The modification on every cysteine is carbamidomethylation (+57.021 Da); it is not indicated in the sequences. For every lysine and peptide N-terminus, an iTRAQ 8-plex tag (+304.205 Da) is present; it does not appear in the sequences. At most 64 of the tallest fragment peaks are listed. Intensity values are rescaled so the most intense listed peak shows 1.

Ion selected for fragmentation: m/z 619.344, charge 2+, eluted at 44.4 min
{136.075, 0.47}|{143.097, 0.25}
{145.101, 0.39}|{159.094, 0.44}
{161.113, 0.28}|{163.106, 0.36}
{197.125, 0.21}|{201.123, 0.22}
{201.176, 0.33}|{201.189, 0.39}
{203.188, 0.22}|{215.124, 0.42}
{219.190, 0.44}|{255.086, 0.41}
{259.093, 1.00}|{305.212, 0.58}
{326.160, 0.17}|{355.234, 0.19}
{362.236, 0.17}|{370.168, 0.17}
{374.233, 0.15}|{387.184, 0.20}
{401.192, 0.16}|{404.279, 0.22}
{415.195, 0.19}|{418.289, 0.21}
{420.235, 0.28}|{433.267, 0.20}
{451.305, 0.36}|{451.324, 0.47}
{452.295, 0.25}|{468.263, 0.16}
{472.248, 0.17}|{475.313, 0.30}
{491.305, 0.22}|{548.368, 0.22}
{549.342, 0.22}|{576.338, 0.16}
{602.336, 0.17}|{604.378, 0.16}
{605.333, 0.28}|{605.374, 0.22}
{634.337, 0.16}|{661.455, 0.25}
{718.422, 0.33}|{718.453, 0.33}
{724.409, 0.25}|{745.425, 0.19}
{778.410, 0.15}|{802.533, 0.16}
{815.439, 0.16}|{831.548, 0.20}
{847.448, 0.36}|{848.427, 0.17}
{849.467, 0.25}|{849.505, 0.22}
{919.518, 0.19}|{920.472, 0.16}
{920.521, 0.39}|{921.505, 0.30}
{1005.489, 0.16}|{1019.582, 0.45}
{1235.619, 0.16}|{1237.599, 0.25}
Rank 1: VSNIMAVLS
Estimated confidence: very likely
Chemical formula: C47[13C]7H96N13[15N]O16S; Theoretical neutral mass: 1236.7055 Da; Explained intensity: 17%; Bonds covered: 7 of 8; Protein match: 20 kDa chaperonin, chloroplastic (Ahy_A03g013724, A0A445DW27); Residues: 244-252; Species: Arachis hypogaea; Residues the ladder does not order: L8-S9
Fragment assignments: b1+ (404.28); b2+ (491.31); b3+ (605.37); b4+ (718.45); b5+ (849.47); b6+ (920.52); b7+ (1019.58); y2-H2O+ (201.12); cleaved tag (305.21)

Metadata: Sample organism: Arachis hypogaea. Sample conditions: run type: fraction series; material: shell; extract: high-pH reversed-phase peptide fraction; itraq channels: mixed treatment conditions. The peptides result from digestion with trypsin. Run on TripleTOF 5600.